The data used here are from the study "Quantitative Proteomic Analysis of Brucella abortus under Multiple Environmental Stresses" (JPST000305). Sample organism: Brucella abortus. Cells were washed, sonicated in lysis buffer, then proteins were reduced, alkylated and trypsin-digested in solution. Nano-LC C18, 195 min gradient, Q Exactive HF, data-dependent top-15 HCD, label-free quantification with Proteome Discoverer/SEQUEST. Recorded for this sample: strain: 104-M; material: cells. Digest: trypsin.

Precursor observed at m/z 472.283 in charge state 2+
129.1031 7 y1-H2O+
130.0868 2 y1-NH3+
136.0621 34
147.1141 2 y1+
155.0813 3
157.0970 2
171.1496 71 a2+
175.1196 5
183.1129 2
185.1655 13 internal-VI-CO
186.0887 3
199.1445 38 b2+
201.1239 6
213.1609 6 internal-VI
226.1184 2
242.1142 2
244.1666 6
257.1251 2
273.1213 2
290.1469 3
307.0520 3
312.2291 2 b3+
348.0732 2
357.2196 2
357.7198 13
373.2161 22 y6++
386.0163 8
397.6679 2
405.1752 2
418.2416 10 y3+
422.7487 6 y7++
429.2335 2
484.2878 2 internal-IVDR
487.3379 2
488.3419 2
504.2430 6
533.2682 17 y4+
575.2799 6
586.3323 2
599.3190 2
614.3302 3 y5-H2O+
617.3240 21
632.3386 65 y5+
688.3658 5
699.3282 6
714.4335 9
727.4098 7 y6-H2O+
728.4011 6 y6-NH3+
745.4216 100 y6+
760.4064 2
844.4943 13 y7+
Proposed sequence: VVIVDRDK - 99%
Monoisotopic mass: 942.5498 Da | Matched intensity: 70% | Bond coverage: 6 of 7 | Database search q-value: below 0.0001 | Protein: Oxidoreductase, short-chain dehydrogenase/reductase family (BruAb2_0953, Q576U9) | Protein's organism: Brucella abortus | Neutral mass: 942.551 Da | Residues the ladder does not order: R6-D7